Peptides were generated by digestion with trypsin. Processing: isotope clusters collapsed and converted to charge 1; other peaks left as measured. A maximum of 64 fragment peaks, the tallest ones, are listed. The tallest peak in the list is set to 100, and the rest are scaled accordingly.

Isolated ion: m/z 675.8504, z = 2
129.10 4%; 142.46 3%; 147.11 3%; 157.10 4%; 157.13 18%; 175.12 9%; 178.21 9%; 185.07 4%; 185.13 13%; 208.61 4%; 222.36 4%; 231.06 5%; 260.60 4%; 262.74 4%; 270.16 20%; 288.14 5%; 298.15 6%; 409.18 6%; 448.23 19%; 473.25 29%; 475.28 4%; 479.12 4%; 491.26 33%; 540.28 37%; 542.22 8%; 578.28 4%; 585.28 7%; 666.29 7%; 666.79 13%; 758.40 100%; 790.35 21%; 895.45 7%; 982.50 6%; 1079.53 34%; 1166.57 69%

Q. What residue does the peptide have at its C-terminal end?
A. It is arginine (R).

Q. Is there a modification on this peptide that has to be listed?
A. No, there is none to report.

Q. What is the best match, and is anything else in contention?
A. AISPSHPNIMQR (high, 99%)

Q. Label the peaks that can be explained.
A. 758.40 y6 | 1166.57 y10 | 540.28 y9 2+ | 1079.53 y9 | 448.23 y7 2+ | 157.13 a2 | 185.13 b2 | 175.12 y1 | 895.45 y7 | 982.50 y8 | 409.18 internal-SPSH

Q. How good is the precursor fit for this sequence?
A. Error -0.9 ppm vs. calculated m/z 675.8510.

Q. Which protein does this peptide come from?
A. Vacuolar protein sorting-associated protein 26 (LOC113505141, A0A7E5WTK7, Trichoplusia ni), residues 334 to 345.

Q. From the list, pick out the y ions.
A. y1, y6, y7, y8, y9 and y10.